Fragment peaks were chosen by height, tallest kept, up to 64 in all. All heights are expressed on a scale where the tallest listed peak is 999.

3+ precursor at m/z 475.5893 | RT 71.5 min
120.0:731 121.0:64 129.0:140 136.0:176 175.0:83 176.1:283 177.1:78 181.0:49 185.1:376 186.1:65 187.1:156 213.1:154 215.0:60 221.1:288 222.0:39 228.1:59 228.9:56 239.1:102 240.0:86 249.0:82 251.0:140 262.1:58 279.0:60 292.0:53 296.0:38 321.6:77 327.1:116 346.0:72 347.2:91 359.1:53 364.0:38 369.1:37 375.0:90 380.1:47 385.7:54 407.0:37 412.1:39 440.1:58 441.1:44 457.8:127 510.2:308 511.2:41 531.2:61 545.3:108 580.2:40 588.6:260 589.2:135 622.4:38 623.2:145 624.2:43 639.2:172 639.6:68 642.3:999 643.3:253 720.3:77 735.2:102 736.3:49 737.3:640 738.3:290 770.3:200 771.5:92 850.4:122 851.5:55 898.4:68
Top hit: FTDYQKPGLLSR, probability 99%
Precursor error: +0.1 ppm | Bonds covered: 10 of 11 | Protein: Septum site-determining protein MinD (minD, Q0KFI4) | Taxon: Cupriavidus necator | Residues whose order the peaks leave open: G8-L9
Annotated peaks: 175.0 is y1, 262.1 is y2, 375.0 is y3, 545.3 is y5, 642.3 is y6, 321.6 is y6(2+), 770.3 is y7, 385.7 is y7(2+), 898.4 is y8, 531.2 is y9(2+), 588.6 is y10(2+), 639.2 is y11(2+), 249.0 is b2, 364.0 is b3, 346.0 is b3-H2O, 221.1 is a2, 120.0 is Imm-F, 136.0 is Imm-Y, 643.3 is y6 M+1, 771.5 is y7 M+1

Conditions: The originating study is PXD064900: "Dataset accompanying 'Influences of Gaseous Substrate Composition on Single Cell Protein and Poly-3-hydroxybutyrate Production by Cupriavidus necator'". In terms of species, the sample is from Cupriavidus necator H16. Conditions of this sample: strain: H16 (ATCC 17699); material: cell pellet; medium: defined minimal medium DSM 55 modified. Peptides were generated by digestion with trypsin. Instrument for these spectra: Orbitrap Fusion Lumos. Fragments were measured at unit resolution, so match them within 0.5 m/z.